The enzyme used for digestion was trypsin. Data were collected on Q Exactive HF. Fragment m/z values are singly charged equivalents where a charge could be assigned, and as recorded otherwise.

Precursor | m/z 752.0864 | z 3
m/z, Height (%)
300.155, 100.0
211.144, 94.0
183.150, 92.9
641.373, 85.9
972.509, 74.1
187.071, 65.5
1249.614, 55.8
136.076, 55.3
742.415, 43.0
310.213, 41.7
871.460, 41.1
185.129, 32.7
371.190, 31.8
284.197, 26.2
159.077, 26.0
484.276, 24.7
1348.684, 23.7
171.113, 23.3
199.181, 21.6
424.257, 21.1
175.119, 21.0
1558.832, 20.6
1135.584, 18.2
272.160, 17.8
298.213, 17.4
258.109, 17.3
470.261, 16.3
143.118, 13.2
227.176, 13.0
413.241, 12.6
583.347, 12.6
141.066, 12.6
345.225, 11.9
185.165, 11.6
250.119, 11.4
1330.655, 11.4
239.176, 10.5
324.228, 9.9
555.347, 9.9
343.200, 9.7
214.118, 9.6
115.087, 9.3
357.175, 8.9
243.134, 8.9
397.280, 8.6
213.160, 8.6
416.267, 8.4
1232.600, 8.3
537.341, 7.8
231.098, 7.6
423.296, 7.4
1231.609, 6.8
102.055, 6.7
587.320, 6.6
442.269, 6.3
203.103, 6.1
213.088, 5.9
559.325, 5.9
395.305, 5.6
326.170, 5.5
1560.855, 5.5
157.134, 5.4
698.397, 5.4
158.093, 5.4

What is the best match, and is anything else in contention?
GEIIAVLPIVNYTETPQAGLR (prob. 0.99)

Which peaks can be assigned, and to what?
175.119 is y1; 345.225 is y3; 416.267 is y4; 641.373 is y6; 742.415 is y7; 871.460 is y8; 972.509 is y9; 1135.584 is y10; 1249.614 is y11; 1348.684 is y12; 1558.832 is y14; 187.071 is b2; 300.155 is b3; 413.241 is b4; 484.276 is b5; 583.347 is b6; 158.093 is y1-NH3; 1231.609 is y11-H2O; 1232.600 is y11-NH3; 159.077 is a2; 272.160 is a3; 555.347 is a6; 143.118 is int(AV-CO); 157.134 is int(IA-CO); 171.113 is int(AV); 183.150 is int(LP-CO); 185.129 is int(IA); 185.165 is int(VL-CO); 199.181 is int(II-CO); 203.103 is int(TE-CO); 211.144 is int(LP); 213.088 is int(TE-H2O); 213.160 is int(VL); 214.118 is int(VN); 227.176 is int(II); 231.098 is int(TE); 243.134 is int(EI); 284.197 is int(IAV); 298.213 is int(IIA); 310.213 is int(VLP); 324.228 is int(LPI); 397.280 is int(IIAV); 423.296 is int(VLPI); 424.257 is int(PIVN); 587.320 is int(PIVNY); 102.055 is imm E; 136.076 is imm Y